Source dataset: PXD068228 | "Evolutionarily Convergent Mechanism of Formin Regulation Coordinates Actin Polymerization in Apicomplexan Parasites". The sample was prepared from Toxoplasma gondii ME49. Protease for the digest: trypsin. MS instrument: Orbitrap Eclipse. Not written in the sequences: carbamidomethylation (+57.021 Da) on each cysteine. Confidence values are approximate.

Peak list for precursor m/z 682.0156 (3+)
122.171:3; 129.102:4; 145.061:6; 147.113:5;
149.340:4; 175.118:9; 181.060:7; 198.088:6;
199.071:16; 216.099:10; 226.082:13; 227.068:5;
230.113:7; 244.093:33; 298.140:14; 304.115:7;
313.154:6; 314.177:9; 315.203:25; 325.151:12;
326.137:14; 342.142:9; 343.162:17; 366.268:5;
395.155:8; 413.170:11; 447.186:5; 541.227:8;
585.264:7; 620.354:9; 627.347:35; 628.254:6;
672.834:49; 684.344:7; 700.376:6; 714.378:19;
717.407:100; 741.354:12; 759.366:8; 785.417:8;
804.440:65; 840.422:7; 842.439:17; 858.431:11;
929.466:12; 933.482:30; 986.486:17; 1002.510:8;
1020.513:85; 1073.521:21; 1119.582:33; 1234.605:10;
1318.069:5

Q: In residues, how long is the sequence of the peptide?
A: Peptide length = 25 residues.

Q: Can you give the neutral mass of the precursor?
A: In daltons, 2043.025, from (m/z − 1.00728) × 3.

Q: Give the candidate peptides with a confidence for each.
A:
1) SGSGAATAVGVLSGSGASPSGAPAK [firm]

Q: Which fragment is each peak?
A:
y(1) +K: 147.113
y(3) +PA: 315.203
y(7): 627.347
y(7)^2: 314.177
y(8) +S: 714.378
y(9) +A: 785.417
y(10) +G: 842.439
y(11) +S: 929.466
y(12) +G: 986.486
y(13) +S: 1073.521
b(2) +SG: 145.061
b(10): 759.366
b(11) +V: 858.431
y(1)-H2O: 129.102
b(5)-H2O: 342.142
b(8)-H2O: 585.264
b(10)-H2O: 741.354
b(11)-H2O: 840.422
SGA-H2O internal: 198.088
SGA internal: 216.099
Apparently also in the isolation window: QDVSESPGGFLAR (2+, m/z 681.84): y(1) 175.118, b(2) 244.093, b(3) 343.162, y(6) 620.354, y(7) 717.407, y(8) 804.440, y(9) 933.482, y(10) 1020.513, y(11) 1119.582, y(12) 1234.605